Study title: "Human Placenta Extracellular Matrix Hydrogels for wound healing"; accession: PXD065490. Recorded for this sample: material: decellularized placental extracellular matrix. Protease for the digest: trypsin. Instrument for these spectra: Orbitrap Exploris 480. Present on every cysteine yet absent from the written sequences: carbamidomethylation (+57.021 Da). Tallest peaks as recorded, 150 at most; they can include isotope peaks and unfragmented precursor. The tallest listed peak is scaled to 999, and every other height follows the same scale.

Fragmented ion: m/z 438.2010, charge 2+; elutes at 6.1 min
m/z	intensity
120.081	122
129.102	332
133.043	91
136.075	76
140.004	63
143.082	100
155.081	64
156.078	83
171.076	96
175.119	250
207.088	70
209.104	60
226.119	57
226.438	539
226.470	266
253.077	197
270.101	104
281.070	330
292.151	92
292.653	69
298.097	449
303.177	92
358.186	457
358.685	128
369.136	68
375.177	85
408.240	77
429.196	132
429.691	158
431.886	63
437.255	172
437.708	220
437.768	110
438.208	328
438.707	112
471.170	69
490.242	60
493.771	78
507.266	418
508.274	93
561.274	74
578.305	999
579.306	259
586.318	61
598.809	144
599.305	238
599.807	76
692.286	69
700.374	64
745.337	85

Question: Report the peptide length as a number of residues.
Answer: Residue count: 7.

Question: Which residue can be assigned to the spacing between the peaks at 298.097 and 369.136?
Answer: gap=71.039; residue=alanine (A); residue mass=71.037

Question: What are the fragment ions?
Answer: y1 (175.119) | y2 (303.177) | y4 (507.266) | y5 (578.305) | y6 2+ (358.186) | b2 (298.097) | b3 (369.136) | y4-NH3 (490.242) | y5-NH3 (561.274) | a1 (133.043) | a2 (270.101) | p-H2O 2+ (429.196) | p-NH3 2+ (429.691) | internal HA (209.104) | imm F (120.081) | y6 2+ isotope (358.685) | y4 isotope (508.274) | y5 isotope (579.306)

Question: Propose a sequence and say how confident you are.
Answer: {"CHAGFQR": "very high, 99%"}

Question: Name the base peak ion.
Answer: m/z 578.305 is labelled y5, which refers to the last 5 residues (AGFQR), charge 1+.

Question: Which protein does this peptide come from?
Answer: Fibrillin-2 (FBN2, P35556), residues 560 to 566.